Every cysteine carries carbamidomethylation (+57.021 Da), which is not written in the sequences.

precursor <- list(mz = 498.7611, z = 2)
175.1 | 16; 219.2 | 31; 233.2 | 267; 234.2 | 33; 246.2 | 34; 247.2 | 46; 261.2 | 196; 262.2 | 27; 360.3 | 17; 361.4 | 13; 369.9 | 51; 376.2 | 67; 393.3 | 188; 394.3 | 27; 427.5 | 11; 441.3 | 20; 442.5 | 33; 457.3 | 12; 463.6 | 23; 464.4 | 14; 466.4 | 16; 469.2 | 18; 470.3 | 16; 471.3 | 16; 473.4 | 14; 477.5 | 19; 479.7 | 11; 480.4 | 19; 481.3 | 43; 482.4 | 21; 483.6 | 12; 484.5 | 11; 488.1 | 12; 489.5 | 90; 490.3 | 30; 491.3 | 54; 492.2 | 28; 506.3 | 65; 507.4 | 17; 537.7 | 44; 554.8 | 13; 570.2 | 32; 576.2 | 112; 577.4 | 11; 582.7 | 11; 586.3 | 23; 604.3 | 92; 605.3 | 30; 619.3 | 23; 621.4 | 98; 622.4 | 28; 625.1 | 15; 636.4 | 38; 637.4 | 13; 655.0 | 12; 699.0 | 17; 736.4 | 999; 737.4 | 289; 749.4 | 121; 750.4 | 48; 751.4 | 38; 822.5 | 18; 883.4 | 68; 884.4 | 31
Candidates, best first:
1. LFDDIFAR, very strong, 99%
Formula: C47H69N11O13
Calculated monoisotopic mass: 995.5076 Da
Precursor error: +0.0 ppm
Intensity explained: 68%
Bond coverage: 6 of 7
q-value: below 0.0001
Neutral mass: 995.508 Da
Stretches of unproven order: A7-R8
Ions assigned: 246.2 (y2+); 393.3 (y3+); 506.3 (y4+); 621.4 (y5+); 736.4 (y6+); 883.4 (y7+); 261.2 (b2+); 491.3 (b4+); 604.3 (b5+); 751.4 (b6+); 586.3 (b5-H2O+); 233.2 (a2+); 489.5 (precursor-H2O++); 394.3 (y3+ isotope); 507.4 (y4+ isotope); 605.3 (b5+ isotope); 622.4 (y5+ isotope); 737.4 (y6+ isotope); 884.4 (y7+ isotope)

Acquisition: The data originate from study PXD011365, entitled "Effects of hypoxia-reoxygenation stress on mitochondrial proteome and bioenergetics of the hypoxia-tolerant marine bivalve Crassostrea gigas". Origin (species): Magallana gigas. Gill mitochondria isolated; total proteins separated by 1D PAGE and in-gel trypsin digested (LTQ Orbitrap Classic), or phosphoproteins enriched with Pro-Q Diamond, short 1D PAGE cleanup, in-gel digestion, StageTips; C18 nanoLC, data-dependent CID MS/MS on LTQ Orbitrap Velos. Recorded for this sample: material: gill mitochondria; extract: phosphoprotein-enriched mitochondrial proteins. Digestion of the proteins employed trypsin. Fragment masses are of low resolution, good to about 0.5 m/z.